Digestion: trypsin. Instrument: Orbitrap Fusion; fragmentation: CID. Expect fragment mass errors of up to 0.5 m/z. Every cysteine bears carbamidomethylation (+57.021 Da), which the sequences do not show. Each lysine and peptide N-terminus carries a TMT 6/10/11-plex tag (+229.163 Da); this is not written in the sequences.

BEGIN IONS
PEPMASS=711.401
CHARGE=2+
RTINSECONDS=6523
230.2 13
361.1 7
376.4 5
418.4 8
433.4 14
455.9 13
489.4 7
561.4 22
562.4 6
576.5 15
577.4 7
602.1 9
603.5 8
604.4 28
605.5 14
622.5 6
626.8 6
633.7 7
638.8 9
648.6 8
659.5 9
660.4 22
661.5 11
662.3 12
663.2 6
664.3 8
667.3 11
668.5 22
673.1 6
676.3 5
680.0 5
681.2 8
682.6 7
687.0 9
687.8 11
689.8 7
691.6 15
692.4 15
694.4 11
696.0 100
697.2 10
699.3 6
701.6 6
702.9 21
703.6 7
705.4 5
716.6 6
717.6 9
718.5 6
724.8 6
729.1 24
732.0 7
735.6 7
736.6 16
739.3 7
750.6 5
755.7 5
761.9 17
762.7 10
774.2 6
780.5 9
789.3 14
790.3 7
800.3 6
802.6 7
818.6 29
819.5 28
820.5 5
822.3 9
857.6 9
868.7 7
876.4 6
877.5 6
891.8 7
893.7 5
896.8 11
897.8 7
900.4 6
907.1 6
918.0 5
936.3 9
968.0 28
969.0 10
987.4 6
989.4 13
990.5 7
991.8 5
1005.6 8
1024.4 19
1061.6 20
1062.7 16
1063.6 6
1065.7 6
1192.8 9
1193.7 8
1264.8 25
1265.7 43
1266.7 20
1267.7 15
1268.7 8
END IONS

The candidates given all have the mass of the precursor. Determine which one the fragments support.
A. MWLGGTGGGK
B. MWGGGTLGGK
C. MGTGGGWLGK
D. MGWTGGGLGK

D
Per candidate, the matched b and y ions number 11 for A, 12 for B, 11 for C and 15 for D.

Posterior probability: 0.99
What each peak is:
361.1 b1+
376.4 y1+
418.4 b2+
433.4 y2+
576.5 a3+
603.5 y4+
604.4 b3+
605.5 b3+ 13C
660.4 y5+
661.5 y5+ 13C
705.4 b4+
717.6 y6+
818.6 y7+
876.4 b7+
1061.6 y9+
1062.7 y9+ 13C